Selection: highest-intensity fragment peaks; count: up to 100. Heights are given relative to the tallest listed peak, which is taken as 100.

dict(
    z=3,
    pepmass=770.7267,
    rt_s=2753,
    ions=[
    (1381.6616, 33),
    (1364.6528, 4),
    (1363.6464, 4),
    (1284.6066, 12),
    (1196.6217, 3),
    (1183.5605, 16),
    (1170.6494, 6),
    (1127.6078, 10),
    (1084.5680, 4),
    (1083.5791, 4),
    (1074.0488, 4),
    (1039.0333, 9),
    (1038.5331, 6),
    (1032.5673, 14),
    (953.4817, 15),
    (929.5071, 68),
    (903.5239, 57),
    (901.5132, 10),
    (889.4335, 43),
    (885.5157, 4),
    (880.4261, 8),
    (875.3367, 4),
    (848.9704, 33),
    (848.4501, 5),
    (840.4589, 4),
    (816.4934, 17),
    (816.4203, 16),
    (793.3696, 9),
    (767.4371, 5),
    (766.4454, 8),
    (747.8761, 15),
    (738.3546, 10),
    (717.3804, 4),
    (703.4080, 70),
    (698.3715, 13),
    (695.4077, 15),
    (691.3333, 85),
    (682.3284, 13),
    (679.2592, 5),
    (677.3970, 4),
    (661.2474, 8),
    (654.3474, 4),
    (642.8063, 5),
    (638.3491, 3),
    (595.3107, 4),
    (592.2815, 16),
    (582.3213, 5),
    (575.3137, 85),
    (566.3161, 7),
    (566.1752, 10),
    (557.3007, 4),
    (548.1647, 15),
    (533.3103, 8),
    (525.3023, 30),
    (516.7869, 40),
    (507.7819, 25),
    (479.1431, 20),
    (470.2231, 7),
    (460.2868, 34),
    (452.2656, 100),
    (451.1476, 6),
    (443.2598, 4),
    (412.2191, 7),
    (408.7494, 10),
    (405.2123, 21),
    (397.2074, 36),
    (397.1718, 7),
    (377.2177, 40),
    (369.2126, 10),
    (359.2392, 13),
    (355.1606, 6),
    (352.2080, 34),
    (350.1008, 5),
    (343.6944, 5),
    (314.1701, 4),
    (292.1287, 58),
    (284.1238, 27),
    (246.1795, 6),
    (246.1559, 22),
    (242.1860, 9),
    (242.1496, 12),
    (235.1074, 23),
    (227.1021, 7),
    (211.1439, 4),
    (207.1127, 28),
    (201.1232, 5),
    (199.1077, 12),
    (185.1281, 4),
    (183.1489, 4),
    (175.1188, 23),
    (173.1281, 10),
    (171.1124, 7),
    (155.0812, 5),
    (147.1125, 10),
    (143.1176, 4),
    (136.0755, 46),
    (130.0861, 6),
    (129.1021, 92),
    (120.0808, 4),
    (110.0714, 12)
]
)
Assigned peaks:
y1+ 175.12
y2+ 246.16
y3+ 359.24
y4+ 460.29
y5+ 575.31
y6+ 703.41
y6++ 352.21
y7+ 816.49
y7++ 408.75
y8+ 903.52
y8++ 452.27
y9+ 1032.57
y9++ 516.79
y10+ 1183.56
y10++ 592.28
y11+ 1284.61
y11++ 642.81
y12+ 1381.66
y12++ 691.33
y13++ 747.88
y16++ 889.43
y17++ 953.48
y19++ 1038.53
y20++ 1074.05
b2+ 235.11
b3+ 292.13
b4+ 405.21
b5+ 533.31
b8+ 816.42
b9+ 929.51
b11+ 1127.61
y4-NH3+ 443.26
y5-H2O+ 557.30
y6-NH3++ 343.69
y8-H2O+ 885.52
y9-H2O++ 507.78
y12-H2O+ 1363.65
y12-H2O++ 682.33
y16-H2O++ 880.43
a2+ 207.11
a4+ 377.22
a9+ 901.51
int(GL-CO) 143.12
int(PG) 155.08
int(GL) 171.11
int(SL-CO) 173.13
int(LP-CO) 183.15
int(IA) 185.13
int(PT) 199.11
int(SL) 201.12
int(LP) 211.14
int(AGL) 242.15
int(LK) 242.19
int(PGE) 284.12
int(PTC(triox)) 350.10
int(PGEL) 397.21
int(KPGE) 412.22
int(PTC(triox)E) 479.14
int(PTC(triox)ES) 566.18
int(PGELPT) 595.31
int(PTC(triox)ESL) 679.26
imm. Y 136.08
y19++ iso1 1039.03
y12-H2O+ iso1 1364.65
Proposed sequence: YAGLKPGELPTC(triox)ESLKDTIAR (prob. 0.90)
PTMs: trioxidation on C12
Monoisotopic mass: 2309.1573 Da
Error: +0.4 ppm
Share of listed intensity explained: 78%
From protein: Phosphoglycerate mutase 2 (PGAM2, P15259)
Taxon: Homo sapiens
Neutral mass: 2309.158 Da
Order taken from the database: P6-E8

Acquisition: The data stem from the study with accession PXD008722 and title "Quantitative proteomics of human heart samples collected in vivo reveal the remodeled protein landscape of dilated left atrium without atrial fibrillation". Organism(s): Homo sapiens. Sample details: material: right atrium biopsy; clinical group: mitral valve regurgitation; fraction: 4. The peptides come from proteins digested with trypsin. The instrument was Q Exactive, and the fragmentation method was HCD.